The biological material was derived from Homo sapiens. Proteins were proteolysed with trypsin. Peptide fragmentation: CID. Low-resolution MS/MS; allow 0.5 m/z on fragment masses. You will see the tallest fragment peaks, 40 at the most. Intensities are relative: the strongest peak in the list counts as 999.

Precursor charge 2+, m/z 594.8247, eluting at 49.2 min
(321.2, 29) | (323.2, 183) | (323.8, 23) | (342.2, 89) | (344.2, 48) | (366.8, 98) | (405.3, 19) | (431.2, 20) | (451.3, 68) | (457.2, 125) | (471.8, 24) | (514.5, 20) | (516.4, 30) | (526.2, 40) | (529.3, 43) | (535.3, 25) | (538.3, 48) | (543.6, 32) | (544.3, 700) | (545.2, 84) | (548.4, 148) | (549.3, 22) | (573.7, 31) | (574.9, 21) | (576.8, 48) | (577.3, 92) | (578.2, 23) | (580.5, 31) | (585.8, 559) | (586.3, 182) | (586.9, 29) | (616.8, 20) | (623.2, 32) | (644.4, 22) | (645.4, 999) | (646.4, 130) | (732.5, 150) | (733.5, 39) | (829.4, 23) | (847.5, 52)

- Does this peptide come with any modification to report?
  Yes, modified as follows: acetylation on the N-terminus and a TMTpro tag on K8.

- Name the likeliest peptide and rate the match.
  {"[Acetyl]-ADLDSPPK[TMTpro]": 0.99}

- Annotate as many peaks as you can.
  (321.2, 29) [?] | (323.2, 183) [?] | (323.8, 23) [?] | (342.2, 89) [b3] | (344.2, 48) [?] | (366.8, 98) [y4++] | (405.3, 19) [?] | (431.2, 20) [?] | (451.3, 68) [y1] | (457.2, 125) [b4] | (471.8, 24) [?] | (514.5, 20) [?] | (516.4, 30) [?] | (526.2, 40) [b5-H2O] | (529.3, 43) [?] | (535.3, 25) [?] | (538.3, 48) [?] | (543.6, 32) [?] | (544.3, 700) [b5] | (545.2, 84) [b5 M+1] | (548.4, 148) [y2] | (549.3, 22) [y2 M+1] | (573.7, 31) [?] | (574.9, 21) [?] | (576.8, 48) [?] | (577.3, 92) [?] | (578.2, 23) [?] | (580.5, 31) [?] | (585.8, 559) [precursor-H2O++] | (586.3, 182) [?] | (586.9, 29) [?] | (616.8, 20) [?] | (623.2, 32) [?] | (644.4, 22) [?] | (645.4, 999) [y3] | (646.4, 130) [y3 M+1] | (732.5, 150) [y4] | (733.5, 39) [y4 M+1] | (829.4, 23) [y5-H2O] | (847.5, 52) [y5]

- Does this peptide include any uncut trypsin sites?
  None.

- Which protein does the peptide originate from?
  Conserved oligomeric Golgi complex subunit 4 (COG4, Q9H9E3), residues 2 to 9.

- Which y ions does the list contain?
  y1, y2, y3, y4 and y5.

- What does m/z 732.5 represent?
  What appears at m/z 732.5 is y4, namely the last 4 residues (SPPK), charge 1+.